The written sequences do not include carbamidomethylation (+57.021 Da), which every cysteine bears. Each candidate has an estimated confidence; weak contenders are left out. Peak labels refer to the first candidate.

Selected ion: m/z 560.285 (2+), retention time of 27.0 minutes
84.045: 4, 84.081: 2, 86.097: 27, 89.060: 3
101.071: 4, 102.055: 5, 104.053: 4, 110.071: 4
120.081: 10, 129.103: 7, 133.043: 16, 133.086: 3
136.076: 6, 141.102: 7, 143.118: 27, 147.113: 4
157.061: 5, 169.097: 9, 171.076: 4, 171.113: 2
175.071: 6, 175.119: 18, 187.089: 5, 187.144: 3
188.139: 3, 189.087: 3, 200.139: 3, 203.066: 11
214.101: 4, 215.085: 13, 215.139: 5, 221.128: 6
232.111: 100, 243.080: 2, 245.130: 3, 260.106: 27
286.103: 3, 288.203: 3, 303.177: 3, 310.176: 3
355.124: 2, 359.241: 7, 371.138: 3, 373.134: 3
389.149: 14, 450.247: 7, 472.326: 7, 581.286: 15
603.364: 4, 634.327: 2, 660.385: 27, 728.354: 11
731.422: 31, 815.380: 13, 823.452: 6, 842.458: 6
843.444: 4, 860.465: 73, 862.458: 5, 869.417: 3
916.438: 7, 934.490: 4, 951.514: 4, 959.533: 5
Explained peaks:
232.111: a2
860.465: y8
731.422: y7
260.106: b2
86.097: imm. L/I
660.385: y6
175.119: y1
133.043: a1
389.149: b3
472.326: y4
359.241: y3
842.458: y8-H2O
102.055: imm. E
959.533: y9
603.364: y5
104.053: imm. M
843.444: y8-NH3
84.045: imm. E-H2O
371.138: b3-H2O
288.203: y2
245.130: int MI
Possible sequences:
1. CVEAGMIALR, 0.99
Modifications: only the fixed ones; Elemental formula: C46H82N14O14S2; Matched intensity: 61%; Backbone bonds with an ion: 9 of 9; Protein match: 26S proteasome regulatory subunit 6A (PSMC3, P17980); Location: 400-409; Order taken from the database: none

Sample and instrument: The sample derives from Homo sapiens. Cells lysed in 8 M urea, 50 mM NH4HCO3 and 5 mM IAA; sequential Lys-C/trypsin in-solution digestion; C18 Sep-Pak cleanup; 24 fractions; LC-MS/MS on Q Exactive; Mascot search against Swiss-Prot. The sample: run type: fraction series; strain: Hep3B; material: cells; health: hepatocellular carcinoma; method: Q Exactive, data-dependent LC-MS/MS; fraction: fraction 6. Fragmentation method: HCD.